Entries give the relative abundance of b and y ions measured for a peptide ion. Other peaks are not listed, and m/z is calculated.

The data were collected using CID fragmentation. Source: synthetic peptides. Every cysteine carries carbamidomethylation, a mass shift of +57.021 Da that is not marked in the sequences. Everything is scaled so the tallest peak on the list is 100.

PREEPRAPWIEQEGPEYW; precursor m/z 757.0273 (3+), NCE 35
368.160 8 y2
418.722 1 b7++
512.246 2 b4
560.288 6 b9++
594.256 4 y4
616.830 7 b10++
651.277 6 y5
681.352 11 b11++
745.381 2 b12++
780.320 2 y6
809.902 27 b13++
838.413 25 b14++
879.418 4 y14++
886.939 1 b15++
908.378 2 y7
943.939 2 y15++
951.461 100 b16++
1032.992 91 b17++
1037.421 2 y8

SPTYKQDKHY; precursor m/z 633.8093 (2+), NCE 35
286.140 5 b3
319.140 75 y2
410.695 3 b7++
447.235 40 y3
449.203 8 b4
474.743 5 b8++
491.243 11 y7++
541.767 51 y8++
543.272 51 b9++
562.262 7 y4
577.298 19 b5
590.293 20 y9++
690.321 16 y5
705.357 8 b6
818.416 17 y6
820.384 84 b7
948.479 100 b8
981.479 17 y7
1082.526 5 y8

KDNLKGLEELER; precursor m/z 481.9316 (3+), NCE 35
175.119 6 y1
304.162 5 y2
385.232 4 b7++
417.246 10 y3
449.753 4 b8++
471.256 5 b4
487.269 4 y8++
514.275 2 b9++
543.811 5 y9++
546.288 17 y4
570.817 1 b10++
599.351 6 b5
600.833 15 y10++
635.338 4 b11++
658.346 100 y11++
675.331 20 y5
788.415 2 y6
845.436 17 y7
973.531 1 y8

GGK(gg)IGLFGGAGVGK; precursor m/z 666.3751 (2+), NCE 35
204.134 4 y2
303.203 2 y3
357.188 27 b3
360.224 6 y4
431.261 3 y5
470.272 49 b4
488.283 7 y6
527.294 8 b5
545.304 32 y7
609.354 38 y12++
637.864 9 y13++
640.378 23 b6
692.373 34 y8
787.446 19 b7
805.457 13 y9
844.468 6 b8
862.478 100 y10
901.489 2 b9
972.526 6 b10
975.562 42 y11
1029.548 2 b11
1128.616 15 b12
1185.637 4 b13